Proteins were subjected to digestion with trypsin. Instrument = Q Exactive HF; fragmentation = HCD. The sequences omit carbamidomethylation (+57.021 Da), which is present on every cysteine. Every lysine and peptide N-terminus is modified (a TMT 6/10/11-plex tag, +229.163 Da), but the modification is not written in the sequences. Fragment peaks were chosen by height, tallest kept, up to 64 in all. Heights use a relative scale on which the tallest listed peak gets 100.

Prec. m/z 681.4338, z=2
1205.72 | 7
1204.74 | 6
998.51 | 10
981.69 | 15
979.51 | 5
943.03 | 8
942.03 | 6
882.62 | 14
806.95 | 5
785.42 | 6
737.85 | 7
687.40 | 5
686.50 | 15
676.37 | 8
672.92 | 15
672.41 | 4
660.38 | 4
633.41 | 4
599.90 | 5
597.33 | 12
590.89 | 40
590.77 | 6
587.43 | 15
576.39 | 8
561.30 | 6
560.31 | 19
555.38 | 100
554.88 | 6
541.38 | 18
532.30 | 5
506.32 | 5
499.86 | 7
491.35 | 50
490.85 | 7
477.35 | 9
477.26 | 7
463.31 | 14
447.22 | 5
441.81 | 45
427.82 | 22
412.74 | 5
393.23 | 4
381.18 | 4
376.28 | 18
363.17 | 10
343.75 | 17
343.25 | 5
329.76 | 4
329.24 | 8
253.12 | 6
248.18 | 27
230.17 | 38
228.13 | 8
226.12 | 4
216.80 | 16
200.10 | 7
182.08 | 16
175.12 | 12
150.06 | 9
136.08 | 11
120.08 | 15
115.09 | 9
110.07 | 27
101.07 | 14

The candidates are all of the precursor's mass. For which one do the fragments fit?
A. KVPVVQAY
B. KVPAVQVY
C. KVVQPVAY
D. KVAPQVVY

Choice A (KVPVVQAY). b and y ion matches: 12 for A, 5 for B, 7 for C and 5 for D.

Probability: 0.99
Identified fragments:
Q immonium: 101.07
Y immonium: 136.08
y1: 182.08
internal QA: 200.10
internal VQ: 228.13
whole tag: 230.17
y2: 253.12
y3-H2O: 363.17
y3: 381.18
b4 2+: 441.81
b5 2+: 491.35
b6 2+: 555.38
b1: 587.43
b7 2+: 590.89
parent-NH3 2+: 672.92
y6: 676.37
b2: 686.50
b4: 882.62
b5: 981.69